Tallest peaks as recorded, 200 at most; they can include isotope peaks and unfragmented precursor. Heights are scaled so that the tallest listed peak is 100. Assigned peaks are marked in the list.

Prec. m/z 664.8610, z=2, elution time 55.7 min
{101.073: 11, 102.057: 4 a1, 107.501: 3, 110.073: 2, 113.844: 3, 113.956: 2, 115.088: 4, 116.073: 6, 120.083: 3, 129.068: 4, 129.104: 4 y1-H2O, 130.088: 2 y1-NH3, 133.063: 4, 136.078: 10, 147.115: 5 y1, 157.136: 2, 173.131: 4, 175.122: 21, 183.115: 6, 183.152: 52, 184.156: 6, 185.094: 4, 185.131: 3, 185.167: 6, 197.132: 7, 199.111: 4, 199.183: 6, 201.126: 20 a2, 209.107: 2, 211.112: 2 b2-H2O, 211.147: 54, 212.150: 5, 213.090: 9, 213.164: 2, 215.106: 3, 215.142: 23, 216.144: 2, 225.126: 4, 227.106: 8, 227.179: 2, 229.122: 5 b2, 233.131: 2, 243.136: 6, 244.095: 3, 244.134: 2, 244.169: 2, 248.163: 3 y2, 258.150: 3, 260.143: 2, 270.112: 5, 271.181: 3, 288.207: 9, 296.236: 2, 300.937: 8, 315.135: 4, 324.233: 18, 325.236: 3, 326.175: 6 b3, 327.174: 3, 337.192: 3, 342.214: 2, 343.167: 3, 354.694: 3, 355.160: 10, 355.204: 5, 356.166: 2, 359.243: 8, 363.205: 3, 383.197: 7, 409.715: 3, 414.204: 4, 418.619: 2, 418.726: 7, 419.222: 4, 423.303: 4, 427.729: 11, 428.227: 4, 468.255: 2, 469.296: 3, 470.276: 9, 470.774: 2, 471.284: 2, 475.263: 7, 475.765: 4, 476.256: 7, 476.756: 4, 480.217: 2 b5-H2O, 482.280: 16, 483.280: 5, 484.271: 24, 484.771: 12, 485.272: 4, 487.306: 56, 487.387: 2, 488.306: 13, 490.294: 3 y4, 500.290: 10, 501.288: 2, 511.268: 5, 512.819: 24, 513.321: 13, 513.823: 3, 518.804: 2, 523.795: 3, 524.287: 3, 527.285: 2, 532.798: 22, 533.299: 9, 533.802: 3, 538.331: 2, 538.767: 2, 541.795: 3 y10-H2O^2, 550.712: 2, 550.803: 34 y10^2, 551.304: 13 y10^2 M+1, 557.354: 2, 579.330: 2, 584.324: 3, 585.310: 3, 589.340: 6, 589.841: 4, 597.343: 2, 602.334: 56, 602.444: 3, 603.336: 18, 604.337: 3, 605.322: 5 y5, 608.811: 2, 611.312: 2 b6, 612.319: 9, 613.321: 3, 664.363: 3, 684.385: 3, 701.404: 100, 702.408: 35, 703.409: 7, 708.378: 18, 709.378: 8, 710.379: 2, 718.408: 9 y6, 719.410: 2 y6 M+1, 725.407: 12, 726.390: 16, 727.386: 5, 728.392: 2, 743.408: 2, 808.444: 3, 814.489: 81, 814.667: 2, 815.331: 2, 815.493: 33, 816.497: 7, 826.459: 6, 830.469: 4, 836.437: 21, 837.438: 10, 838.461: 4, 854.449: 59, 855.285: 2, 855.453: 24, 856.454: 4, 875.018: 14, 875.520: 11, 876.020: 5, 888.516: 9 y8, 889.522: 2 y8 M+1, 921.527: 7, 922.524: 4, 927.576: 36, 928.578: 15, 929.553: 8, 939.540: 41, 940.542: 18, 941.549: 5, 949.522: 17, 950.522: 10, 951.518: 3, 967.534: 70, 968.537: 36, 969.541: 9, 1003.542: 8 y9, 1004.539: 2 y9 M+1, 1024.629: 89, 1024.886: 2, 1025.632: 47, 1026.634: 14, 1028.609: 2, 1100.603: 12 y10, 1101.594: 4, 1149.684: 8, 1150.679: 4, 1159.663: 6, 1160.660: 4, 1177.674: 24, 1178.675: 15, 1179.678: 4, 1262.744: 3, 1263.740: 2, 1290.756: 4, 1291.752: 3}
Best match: EVPDGLIDELTK (prob. 90%)
Monoisotopic mass: 1327.6871 Da; Precursor error: +15.3 ppm; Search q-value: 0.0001
Likely interfering peptide: EITRPEQLPLIVDQAIR, 3+, precursor 664.39. Ions: y1 175.122 | b2 243.136 | y2 288.207 | y3 359.243 | y4 487.306 | b4 500.290 | b5 597.343 | y5 602.334 | y6 701.404 | b6 726.390 | y7 814.489 | b7 854.449 | y8 927.576 | b8 967.534 | y9 1024.629 | b10 1177.674 | b11 1290.756

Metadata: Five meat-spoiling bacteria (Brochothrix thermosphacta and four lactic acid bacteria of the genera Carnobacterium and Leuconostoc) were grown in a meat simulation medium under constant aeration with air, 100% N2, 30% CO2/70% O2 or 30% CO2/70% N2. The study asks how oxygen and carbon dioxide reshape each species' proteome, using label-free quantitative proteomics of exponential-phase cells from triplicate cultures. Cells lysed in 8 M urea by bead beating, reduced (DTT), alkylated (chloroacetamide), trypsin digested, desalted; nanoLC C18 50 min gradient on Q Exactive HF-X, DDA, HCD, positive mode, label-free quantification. The digesting enzyme was trypsin. These are HCD spectra acquired on Q Exactive HF-X.